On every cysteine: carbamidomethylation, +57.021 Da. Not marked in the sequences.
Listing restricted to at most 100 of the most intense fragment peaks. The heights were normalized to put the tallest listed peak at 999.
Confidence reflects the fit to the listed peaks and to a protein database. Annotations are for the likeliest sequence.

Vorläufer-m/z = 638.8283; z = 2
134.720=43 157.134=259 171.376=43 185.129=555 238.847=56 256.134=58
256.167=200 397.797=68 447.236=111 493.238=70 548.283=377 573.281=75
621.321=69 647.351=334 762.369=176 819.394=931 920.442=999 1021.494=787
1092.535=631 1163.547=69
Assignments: 447.24 (y4) | 548.28 (y5) | 647.35 (y6) | 762.37 (y7) | 819.39 (y8) | 920.44 (y9) | 1021.49 (y10) | 1092.54 (y11) | 1163.55 (y12) | 185.13 (b2) | 256.17 (b3) | 573.28 (y12-18^2) | 157.13 (a2)
Sequence: LAATTGDVTASNR (99%)
Modifications: none
Calculated monoisotopic mass: 1275.6419 Da
Matched intensity: 93%
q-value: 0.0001
Observed mass: 1275.642 Da
Order not fixed by the main ion series: A10-R13

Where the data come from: Species listed for the study: Spodoptera frugiperda and Trichoplusia ni. The sample: strain: High Five; material: cells; extract: tryptic peptides, high pH reversed-phase prefractionated; method: MaxQuant Andromeda peak list, HCD FTMS. Cleaved with trypsin. Note that fragments of known charge are reported as if singly charged.